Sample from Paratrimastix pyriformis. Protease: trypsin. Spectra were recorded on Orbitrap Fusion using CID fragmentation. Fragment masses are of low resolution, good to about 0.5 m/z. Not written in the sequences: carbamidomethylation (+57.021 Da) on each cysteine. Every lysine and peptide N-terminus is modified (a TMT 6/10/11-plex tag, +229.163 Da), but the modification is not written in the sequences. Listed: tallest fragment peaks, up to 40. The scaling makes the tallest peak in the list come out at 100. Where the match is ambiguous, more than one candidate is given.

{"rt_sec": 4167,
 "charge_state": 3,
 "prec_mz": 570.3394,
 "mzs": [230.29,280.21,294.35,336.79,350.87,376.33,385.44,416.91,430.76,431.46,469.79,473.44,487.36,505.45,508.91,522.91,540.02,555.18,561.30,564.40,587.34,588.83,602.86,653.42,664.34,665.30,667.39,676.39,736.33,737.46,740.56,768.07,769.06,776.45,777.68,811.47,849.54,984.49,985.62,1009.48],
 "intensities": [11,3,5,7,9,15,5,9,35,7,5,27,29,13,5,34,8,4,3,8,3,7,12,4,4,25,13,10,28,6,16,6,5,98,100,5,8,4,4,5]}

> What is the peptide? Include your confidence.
{"KICIACEK": "confident"}

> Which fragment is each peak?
[(376.33, "y1+"), (665.30, "y3+"), (736.33, "y4+"), (849.54, "y5+"), (1009.48, "y6+"), (587.34, "b1+"), (294.35, "b1++"), (350.87, "b2++"), (430.76, "b3++"), (522.91, "b5++"), (602.86, "b6++"), (667.39, "b7++"), (487.36, "b4++ or y2-H2O+"), (505.45, "y2+ or y6++"), (564.40, "precursor-H2O+++"), (737.46, "y4+ isotope")]

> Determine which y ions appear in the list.
y1, y3, y4, y5 and y6.

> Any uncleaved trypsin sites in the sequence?
The chain stayed uncut after K1, which makes 1.